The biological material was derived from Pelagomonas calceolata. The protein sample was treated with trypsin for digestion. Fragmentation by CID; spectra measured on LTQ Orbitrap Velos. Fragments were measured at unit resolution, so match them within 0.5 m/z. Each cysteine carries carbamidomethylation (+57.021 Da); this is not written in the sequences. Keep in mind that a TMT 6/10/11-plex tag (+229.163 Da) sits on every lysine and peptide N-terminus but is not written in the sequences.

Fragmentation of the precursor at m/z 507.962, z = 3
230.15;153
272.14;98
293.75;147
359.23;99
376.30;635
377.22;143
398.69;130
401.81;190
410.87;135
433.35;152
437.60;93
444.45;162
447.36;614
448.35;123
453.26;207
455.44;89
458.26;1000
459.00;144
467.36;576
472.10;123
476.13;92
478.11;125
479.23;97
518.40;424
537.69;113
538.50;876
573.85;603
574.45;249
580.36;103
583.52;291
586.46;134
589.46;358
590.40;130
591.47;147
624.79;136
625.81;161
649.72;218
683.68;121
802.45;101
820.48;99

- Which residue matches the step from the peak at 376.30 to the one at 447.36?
  Measured gap 71.06 versus residue mass 71.04: a match to alanine (A).

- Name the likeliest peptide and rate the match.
  GLAM(+15.99)DSIAAAK, probability 99%

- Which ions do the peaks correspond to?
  {"y1": 376.30, "y1 13C": 377.22, "b6-H2O(2+)": 401.81, "b6(2+)": 410.87, "y2": 447.36, "y2 13C": 448.35, "b3-H2O or y7(2+)": 453.26, "b7-H2O(2+)": 458.26, "b7(2+)": 467.36, "y3": 518.40, "b9(2+)": 538.50, "b10(2+)": 573.85, "y4": 589.46, "y4 13C": 590.40, "b6-H2O": 802.45, "b6": 820.48}

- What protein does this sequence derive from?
  transketolase (PCAL00307_LOCUS8523, A0A7S4E6F1), residues 66 to 76.